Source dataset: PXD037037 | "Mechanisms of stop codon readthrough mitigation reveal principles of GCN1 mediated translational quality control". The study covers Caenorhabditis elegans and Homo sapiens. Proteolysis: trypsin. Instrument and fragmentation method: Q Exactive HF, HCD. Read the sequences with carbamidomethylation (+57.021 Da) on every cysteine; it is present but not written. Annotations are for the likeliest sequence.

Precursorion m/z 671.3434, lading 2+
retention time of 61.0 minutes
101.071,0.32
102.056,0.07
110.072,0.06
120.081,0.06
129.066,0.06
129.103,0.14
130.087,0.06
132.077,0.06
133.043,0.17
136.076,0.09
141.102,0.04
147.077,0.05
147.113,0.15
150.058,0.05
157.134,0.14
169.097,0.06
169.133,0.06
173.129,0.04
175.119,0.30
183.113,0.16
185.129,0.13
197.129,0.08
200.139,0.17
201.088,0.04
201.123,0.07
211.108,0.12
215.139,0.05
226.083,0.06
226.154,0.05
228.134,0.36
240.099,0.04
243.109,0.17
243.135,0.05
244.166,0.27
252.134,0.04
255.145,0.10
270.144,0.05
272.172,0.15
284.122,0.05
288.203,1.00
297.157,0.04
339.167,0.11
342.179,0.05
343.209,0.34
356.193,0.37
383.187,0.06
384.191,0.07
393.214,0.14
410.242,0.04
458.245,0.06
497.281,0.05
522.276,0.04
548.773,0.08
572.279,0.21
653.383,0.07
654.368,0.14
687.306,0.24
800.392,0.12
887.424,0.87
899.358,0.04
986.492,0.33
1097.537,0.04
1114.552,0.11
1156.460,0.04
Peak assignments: 887.424 -> y8 | 356.193 -> b3 | 228.134 -> b2 | 343.209 -> y3 | 986.492 -> y9 | 101.071 -> imm(Q) | 175.119 -> y1 | 687.306 -> y6 | 572.279 -> y5 | 243.109 -> int(NQ) | 200.139 -> a2 | 183.113 -> int(SI-H2O) | 272.172 -> y2 | 800.392 -> y7 | 211.108 -> b2-NH3 | 339.167 -> b3-NH3 | 1114.552 -> y10 | 255.145 -> y2-NH3 | 548.773 -> y10-H2O 2+ | 201.123 -> int(SI) | 169.097 -> int(AP) | 284.122 -> int(DAP) | 342.179 -> int(NQV) | 141.102 -> int(AP-CO) | 173.129 -> int(SI-CO)
Peptide candidates: {"LNQVSIDNDAPR": 0.99}
Theoretical neutral mass: 1340.6684 Da
Precursor error: +2.8 ppm
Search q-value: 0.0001
Protein: CUB_2 domain-containing protein (C18H7.11, Q4R118)